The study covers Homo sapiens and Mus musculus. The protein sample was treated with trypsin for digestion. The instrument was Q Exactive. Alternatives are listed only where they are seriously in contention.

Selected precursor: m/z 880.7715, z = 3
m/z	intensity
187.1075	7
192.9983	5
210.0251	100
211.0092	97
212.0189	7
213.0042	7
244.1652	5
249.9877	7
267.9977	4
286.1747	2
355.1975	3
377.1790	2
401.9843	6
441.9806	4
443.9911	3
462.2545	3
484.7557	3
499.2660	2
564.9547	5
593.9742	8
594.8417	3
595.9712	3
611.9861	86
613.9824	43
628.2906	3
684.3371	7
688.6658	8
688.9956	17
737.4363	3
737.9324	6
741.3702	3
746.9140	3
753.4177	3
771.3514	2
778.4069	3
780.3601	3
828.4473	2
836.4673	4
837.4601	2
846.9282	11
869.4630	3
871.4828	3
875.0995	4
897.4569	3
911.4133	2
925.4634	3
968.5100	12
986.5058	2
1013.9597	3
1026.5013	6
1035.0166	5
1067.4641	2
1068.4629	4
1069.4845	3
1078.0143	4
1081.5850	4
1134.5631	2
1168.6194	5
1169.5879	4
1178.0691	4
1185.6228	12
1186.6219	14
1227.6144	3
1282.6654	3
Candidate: SVVSLKNEEENENSISQYKESVK
P(correct): 90%
Other candidates: n/a
Calculated monoisotopic mass: 2639.2926 Da
Cleavages seen: 12 of 22
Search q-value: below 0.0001
Taxon: Homo sapiens
Explained peaks: 968.5100 -> y8+, 187.1075 -> b2+, 1168.6194 -> y10+, 875.0995 -> p-NH3+++, 1178.0691 -> y20++, 1078.0143 -> y18++, 1081.5850 -> y9+, 753.4177 -> y6+, 1282.6654 -> y11+, 1227.6144 -> y21++, 355.1975 -> b4-H2O+, 1013.9597 -> y17++, 780.3601 -> b14++, 1069.4845 -> y18-NH3++, 462.2545 -> y4+, 484.7557 -> y8++, 986.5058 -> b9+, 771.3514 -> b14-H2O++, 286.1747 -> b3+, 1134.5631 -> y19++